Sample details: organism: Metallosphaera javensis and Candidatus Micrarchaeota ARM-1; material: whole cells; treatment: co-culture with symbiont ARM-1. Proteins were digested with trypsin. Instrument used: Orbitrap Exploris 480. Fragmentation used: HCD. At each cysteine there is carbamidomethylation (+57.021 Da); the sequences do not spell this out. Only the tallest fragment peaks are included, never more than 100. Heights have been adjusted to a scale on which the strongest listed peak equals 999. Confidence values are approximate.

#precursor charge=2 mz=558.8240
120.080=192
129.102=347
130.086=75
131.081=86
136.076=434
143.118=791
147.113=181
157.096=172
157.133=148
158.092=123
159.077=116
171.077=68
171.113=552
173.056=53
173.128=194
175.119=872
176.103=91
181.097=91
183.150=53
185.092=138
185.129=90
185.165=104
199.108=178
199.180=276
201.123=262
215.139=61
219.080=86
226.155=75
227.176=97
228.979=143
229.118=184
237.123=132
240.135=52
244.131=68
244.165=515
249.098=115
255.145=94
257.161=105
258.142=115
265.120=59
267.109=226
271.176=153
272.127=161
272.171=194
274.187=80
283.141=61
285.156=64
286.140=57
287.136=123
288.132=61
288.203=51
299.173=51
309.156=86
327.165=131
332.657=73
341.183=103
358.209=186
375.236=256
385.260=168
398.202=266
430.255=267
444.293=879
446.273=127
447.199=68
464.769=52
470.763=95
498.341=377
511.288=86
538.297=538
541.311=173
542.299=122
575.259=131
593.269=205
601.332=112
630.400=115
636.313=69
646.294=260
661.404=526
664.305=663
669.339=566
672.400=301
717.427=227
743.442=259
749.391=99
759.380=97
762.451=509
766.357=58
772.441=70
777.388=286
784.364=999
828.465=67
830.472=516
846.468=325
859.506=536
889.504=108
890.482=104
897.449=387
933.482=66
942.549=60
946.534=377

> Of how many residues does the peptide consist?
10 amino acid residues.

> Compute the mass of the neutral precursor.
Using (m/z − 1.00728) × 2, the mass is 1115.633 Da.

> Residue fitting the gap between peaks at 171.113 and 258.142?
Peak-to-peak difference 87.029; matches serine (S), residue mass 87.032.

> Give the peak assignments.
175.119: y1+ +R
272.171: y2+ +P
385.260: y3+ +I
498.341: y4+ +I
661.404: y5+ +Y
762.451: y6+ +T
859.506: y7+ +P
430.255: y7++
946.534: y8+ +S
171.113: b2+ +GI
258.142: b3+ +S
158.092: y1-NH3+
255.145: y2-NH3+
464.769: y8-H2O++
240.135: b3-H2O+
143.118: a2+
286.140: internal SPT
136.076: immonium Y

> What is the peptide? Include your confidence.
1. GISPTYIIPR	0.99
Likely co-fragmented peptide: EHPTQALIDMYTVR (3+, m/z 558.62): b2+ 267.109, y2+ 274.187, y3+ 375.236, y4+ 538.297, b5+ 593.269, b6+ 664.305, y5+ 669.339, b7+ 777.388, y6+ 784.364, y7+ 897.449